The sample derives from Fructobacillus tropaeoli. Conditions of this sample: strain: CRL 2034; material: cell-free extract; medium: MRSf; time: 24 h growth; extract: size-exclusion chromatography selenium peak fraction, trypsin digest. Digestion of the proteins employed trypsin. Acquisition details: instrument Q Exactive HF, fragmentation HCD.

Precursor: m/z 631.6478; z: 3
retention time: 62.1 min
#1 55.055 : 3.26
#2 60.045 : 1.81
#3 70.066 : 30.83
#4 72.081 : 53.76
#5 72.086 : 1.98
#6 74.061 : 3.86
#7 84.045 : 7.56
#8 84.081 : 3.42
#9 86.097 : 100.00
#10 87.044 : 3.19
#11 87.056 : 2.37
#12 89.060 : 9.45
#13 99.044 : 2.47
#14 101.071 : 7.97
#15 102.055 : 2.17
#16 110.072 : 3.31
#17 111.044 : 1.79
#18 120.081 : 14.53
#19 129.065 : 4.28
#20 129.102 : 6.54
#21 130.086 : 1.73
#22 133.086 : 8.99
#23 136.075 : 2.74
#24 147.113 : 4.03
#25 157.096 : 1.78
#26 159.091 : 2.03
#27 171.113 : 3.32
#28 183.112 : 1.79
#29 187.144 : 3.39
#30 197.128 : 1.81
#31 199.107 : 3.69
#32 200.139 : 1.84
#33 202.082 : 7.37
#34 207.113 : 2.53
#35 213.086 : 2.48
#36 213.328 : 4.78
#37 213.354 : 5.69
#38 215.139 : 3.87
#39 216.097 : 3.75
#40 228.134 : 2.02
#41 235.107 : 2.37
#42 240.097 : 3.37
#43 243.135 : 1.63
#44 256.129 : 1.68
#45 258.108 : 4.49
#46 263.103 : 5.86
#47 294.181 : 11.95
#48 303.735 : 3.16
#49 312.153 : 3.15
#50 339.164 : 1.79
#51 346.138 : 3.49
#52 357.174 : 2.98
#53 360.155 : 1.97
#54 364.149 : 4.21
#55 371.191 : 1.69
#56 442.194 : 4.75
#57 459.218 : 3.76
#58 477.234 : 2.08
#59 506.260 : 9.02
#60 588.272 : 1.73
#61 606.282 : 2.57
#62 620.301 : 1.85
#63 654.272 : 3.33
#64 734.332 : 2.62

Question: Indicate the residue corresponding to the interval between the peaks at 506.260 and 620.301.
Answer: Between the peaks lies a gap of 114.041, matching asparagine (N), for which the residue mass is 114.043.

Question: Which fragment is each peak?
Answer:
| m/z | ion |
|---|---|
| 147.113 | y1 |
| 74.061 | y1++ |
| 294.181 | y2 |
| 506.260 | y4 |
| 620.301 | y5 |
| 263.103 | b2 |
| 364.149 | b3 |
| 477.234 | b4 |
| 606.282 | b5 |
| 734.332 | b6 |
| 129.102 | y1-H2O |
| 130.086 | y1-NH3 |
| 346.138 | b3-H2O |
| 459.218 | b4-H2O |
| 588.272 | b5-H2O |
| 235.107 | a2 |
| 171.113 | internal PT-CO |
| 187.144 | internal TI-CO |
| 197.128 | internal TI-H2O |
| 199.107 | internal PT |
| 200.139 | internal QV-CO |
| 213.086 | internal PD |
| 215.139 | internal TI |
| 228.134 | internal QV |
| 240.097 | internal EQ-H2O |
| 243.135 | internal IE |
| 258.108 | internal EQ |
| 339.164 | internal EQV-H2O |
| 357.174 | internal EQV |
| 360.155 | internal PDF |
| 371.191 | internal IEQ |
| 442.194 | internal PTEN |
| 654.272 | internal PTENPD |
| 70.066 | imm(P) |
| 72.081 | imm(V) |
| 84.045 | imm(E-H2O) |
| 84.081 | imm(K-NH3) |
| 86.097 | imm(L/I) |
| 87.056 | imm(N) |
| 101.071 | imm(Q) |
| 102.055 | imm(E) |
| 120.081 | imm(F) |

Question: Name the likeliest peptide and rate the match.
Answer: FDTIEQVLPTENPDFK
P(correct): 0.99